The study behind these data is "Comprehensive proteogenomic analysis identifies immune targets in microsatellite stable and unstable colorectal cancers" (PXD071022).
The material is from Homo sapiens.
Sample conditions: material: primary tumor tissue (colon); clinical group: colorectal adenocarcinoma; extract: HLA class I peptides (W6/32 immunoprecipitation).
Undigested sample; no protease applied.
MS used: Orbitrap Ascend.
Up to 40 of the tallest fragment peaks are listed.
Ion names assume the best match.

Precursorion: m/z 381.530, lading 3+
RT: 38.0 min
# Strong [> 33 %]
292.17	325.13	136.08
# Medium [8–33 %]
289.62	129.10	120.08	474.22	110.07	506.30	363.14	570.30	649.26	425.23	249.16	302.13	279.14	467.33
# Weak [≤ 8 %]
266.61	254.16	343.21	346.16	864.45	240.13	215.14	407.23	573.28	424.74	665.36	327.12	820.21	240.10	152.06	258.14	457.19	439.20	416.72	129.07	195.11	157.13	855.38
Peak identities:
m/z 279.14: y2 +M(+15.99)L
m/z 407.23: y3 +K
m/z 570.30: y4 +Y
m/z 258.14: b2 +KE
m/z 474.22: b4 +SE
m/z 573.28: b5 +V
m/z 864.45: b7 +YK
m/z 215.14: y2-CH4SO
m/z 506.30: y4-CH4SO
m/z 240.13: b2-H2O
m/z 457.19: b4-NH3
m/z 136.08: Imm-Y
Sequences that fit:
1. KESEVYKM(+15.99)L: very strong, 99%
Mods: oxidation on M8 | Elemental formula: C50H83N11O17S | Theoretical neutral mass: 1141.5689 Da | Intensity explained: 23% | Bonds covered: 5 of 8 | Observed mass: 1141.568 Da | Order not fixed by the main ion series: K1-E2, S3-E4, M8-L9